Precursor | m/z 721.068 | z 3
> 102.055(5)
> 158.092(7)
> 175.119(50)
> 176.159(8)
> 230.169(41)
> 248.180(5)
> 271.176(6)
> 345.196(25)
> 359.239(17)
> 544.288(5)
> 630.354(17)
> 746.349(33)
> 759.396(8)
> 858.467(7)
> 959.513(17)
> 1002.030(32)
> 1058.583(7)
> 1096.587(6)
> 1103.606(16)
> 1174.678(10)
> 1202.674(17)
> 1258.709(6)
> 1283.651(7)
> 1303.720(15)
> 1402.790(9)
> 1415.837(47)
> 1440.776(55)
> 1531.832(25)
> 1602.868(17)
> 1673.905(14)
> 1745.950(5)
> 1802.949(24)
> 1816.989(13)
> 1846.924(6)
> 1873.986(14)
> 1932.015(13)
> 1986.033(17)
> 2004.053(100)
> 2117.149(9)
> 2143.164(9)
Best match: (tmt)-DATNDK(tmt)VTVEAAEAIR (near certain)
PTMs: a TMT 6/10/11-plex tag on the N-terminus and a TMT 6/10/11-plex tag on K6
Theoretical neutral mass: 2160.1792 Da
Intensity explained: 63%
Backbone bonds with an ion: 13 of 15
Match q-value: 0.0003
Observed mass: 2160.182 Da
Order not shown by the fragments: T3-D5
Labelled peaks: Imm-E at 102.055; y1-NH3 at 158.092; y1 at 175.119; cleaved tag at 230.169; y2-NH3 at 271.176; b1 at 345.196; y3 at 359.239; y6 at 630.354; b5 at 746.349; y7 at 759.396; y8 at 858.467; y9 at 959.513; y10 at 1058.583; b6 at 1103.606; a7 at 1174.678; b7 at 1202.674; b8 at 1303.720; b9 at 1402.790; y11 at 1415.837; b10 at 1531.832; b11 at 1602.868; b12 at 1673.905; y14 at 1745.950; b13 at 1802.949; y15 at 1816.989; b14 at 1873.986

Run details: Origin (species): Nematostella vectensis. Recorded for this sample: material: decellularized mesoglea (extracellular matrix). Proteins were proteolysed with trypsin. Recorded on Q Exactive.